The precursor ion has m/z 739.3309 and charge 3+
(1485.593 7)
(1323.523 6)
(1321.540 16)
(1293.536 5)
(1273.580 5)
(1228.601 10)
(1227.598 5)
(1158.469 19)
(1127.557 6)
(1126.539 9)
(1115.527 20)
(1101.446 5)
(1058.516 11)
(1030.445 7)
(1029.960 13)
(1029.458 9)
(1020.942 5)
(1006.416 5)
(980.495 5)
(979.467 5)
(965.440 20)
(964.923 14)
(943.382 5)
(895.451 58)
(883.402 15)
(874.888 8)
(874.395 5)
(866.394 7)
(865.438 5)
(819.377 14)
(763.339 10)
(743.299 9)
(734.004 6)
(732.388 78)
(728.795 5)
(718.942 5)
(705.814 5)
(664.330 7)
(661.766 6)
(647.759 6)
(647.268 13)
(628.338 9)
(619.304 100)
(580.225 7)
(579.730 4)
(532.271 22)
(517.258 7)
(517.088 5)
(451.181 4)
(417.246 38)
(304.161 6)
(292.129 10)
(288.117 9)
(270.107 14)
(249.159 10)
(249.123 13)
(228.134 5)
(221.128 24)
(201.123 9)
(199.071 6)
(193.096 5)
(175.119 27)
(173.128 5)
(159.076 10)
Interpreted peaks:
175.119	y1
304.161	y2
417.246	y3
532.271	y4
619.304	y5
732.388	y6
895.451	y7
1058.516	y8
1115.527	y9
705.814	y12^2
819.377	y14^2
883.402	y15^2
1029.458	y17^2
159.076	b2
288.117	b3
451.181	b4
943.382	b8
1101.446	b10
1158.469	b11
1321.540	b12
874.395	y15-H2O^2
874.888	y15-NH3^2
1020.942	y17-NH3^2
270.107	b3-H2O
1293.536	a12
173.128	int LS-CO
201.123	int LS
228.134	int LN
292.129	int YQ
1029.960	y17^2 M+1
Candidates:
1. ASEYQLNDSAGYYLSDLER with a sodium ion in place of a proton (+21.982 Da) (unlocalised) | fairly confident
From protein: Guanine nucleotide-binding protein G(t) subunit alpha-1 (Gnat1, P20612)

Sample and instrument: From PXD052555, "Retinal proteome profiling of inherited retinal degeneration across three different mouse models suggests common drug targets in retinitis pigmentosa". Derived from Mus musculus. Sample details: material: retina; genotype: wild type; health: healthy; time: postnatal day 38; setting: dark rearing to postnatal day 28, then cyclic light rearing for 9 days; sex: female. Protein cleavage by trypsin. For these measurements the instrument was Q Exactive and fragmentation was done by HCD.